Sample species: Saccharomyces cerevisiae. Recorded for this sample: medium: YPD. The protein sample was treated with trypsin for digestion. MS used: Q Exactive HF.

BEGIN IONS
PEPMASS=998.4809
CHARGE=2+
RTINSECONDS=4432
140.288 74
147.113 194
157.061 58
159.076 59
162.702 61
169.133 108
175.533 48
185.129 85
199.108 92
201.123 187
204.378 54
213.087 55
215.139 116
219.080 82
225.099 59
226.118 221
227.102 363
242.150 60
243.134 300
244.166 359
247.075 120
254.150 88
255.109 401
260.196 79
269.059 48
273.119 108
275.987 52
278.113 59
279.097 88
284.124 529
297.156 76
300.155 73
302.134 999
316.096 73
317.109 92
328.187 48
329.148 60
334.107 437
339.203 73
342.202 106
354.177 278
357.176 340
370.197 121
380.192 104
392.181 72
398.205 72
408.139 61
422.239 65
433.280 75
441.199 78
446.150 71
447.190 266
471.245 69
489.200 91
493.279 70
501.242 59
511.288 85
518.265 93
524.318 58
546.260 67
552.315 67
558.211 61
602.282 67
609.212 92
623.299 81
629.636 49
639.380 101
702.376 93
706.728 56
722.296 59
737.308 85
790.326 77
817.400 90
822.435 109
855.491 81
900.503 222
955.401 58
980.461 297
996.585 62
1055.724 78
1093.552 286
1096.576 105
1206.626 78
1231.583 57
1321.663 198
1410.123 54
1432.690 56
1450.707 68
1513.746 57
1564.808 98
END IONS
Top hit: VSDMLEDIIYDENSKPK
Confidence: secure
Modified residues: none; Molecular formula: C86H138N20O32S; Mass error: -1.7 ppm; Intensity explained: 42%; Bond coverage: 10 of 16; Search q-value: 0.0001; Species: Saccharomyces cerevisiae; Precursor neutral mass: 1994.947 Da; Residues whose order the peaks leave open: V1-D3, M4-L5, E12-K15
Peak annotations: 147.113 = y1, 244.166 = y2, 284.124 = b3-H2O, 302.134 = b3, 316.096 = internal SDM-H2O, 334.107 = internal SDM, 342.202 = internal DII, 392.181 = internal IYD, 408.139 = internal YDE, 446.150 = internal DENS, 447.190 = internal SDML, 471.245 = internal LEDI, 489.200 = internal DMLE, 518.265 = a5, 546.260 = b5, 702.376 = y6, 790.326 = b7, 817.400 = y7, 980.461 = y8, 1093.552 = y9, 1206.626 = y10, 1321.663 = y11, 1432.690 = y12-H2O, 1450.707 = y12